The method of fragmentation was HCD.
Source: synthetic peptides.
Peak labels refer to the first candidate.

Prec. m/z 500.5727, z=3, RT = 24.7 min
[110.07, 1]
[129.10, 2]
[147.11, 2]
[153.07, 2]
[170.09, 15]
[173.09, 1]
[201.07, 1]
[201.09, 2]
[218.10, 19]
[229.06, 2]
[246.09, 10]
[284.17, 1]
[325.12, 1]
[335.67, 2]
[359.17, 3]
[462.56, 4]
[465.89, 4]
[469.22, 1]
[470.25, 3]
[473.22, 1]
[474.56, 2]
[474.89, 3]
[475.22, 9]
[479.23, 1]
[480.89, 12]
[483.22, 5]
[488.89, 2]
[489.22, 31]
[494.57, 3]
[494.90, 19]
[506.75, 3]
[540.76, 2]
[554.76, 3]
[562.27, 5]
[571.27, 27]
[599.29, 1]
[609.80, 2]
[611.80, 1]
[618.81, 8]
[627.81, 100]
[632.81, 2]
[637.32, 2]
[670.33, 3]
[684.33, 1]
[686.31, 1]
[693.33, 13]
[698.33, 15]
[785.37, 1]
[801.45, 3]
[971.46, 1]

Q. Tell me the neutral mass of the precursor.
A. It is 1498.696 Da, since (m/z − 1.00728) × 3 gives that value.

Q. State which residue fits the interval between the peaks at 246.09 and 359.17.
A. Peak-to-peak difference 113.08; matches leucine or isoleucine (L/I), residue mass 113.08.

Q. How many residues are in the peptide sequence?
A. Number of residues: 12.

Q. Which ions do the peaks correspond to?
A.
| m/z | ion |
|---|---|
| 110.07 | immonium H |
| 129.10 | y1-H2O |
| 147.11 | y1 |
| 173.09 | int EA-CO |
| 201.09 | int EA |
| 218.10 | a2 |
| 229.06 | b2-NH3 |
| 246.09 | b2 |
| 284.17 | y2 |
| 335.67 | y5(2+) |
| 359.17 | b3 |
| 462.56 | y11(3+) |
| 470.25 | y3 |
| 494.57 | precursor-H2O(3+) |
| 494.90 | precursor-NH3(3+) |
| 506.75 | y8(2+) |
| 562.27 | y9-H2O(2+) |
| 571.27 | y9(2+) |
| 599.29 | y4 |
| 618.81 | y10-H2O(2+) |
| 627.81 | y10(2+) |
| 670.33 | y5 |
| 684.33 | y11-H2O(2+) |
| 693.33 | y11(2+) |

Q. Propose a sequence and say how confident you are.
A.
  NMLERGEAEWHK: high, 99%